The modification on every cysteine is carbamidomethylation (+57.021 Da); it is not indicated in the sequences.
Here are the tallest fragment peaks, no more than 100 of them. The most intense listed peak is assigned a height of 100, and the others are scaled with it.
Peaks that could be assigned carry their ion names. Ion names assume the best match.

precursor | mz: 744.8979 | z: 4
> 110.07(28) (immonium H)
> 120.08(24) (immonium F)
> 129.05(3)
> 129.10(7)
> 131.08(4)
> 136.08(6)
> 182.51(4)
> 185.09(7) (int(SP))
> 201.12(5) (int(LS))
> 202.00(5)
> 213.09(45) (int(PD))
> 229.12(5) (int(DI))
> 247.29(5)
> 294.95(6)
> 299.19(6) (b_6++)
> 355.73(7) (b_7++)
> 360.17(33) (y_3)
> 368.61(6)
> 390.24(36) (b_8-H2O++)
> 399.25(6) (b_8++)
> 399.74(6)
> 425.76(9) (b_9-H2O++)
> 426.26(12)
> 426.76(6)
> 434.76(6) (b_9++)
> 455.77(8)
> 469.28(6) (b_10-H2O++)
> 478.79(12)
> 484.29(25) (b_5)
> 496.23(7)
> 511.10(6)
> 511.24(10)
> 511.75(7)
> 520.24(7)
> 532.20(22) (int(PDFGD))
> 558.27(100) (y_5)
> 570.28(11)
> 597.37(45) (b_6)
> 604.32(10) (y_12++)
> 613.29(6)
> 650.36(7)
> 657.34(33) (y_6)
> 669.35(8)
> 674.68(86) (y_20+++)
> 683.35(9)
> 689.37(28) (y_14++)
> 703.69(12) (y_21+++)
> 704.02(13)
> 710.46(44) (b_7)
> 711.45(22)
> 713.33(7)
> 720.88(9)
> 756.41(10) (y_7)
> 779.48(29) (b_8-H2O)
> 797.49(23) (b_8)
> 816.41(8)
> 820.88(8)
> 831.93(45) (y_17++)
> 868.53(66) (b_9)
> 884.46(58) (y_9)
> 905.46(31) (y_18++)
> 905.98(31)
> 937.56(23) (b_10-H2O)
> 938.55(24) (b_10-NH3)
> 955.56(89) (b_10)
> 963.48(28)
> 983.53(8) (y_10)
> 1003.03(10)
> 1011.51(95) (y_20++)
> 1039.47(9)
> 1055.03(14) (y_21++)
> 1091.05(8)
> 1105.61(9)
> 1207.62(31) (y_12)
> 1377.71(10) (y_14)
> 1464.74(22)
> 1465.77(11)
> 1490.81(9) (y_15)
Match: KGANLLLSASPDFGDIAVSHVGAVVPTHGF
Chance of being right: 0.99
Intensity explained: 77% | Bonds covered: 17 of 29 | From protein: Soluble calcium-activated nucleotidase 1 (CANT1, Q8WVQ1) | Residues: 315-344 | Taxon: Homo sapiens | Observed mass: 2975.562 Da

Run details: Sample from Homo sapiens. Method used for fragmentation: HCD.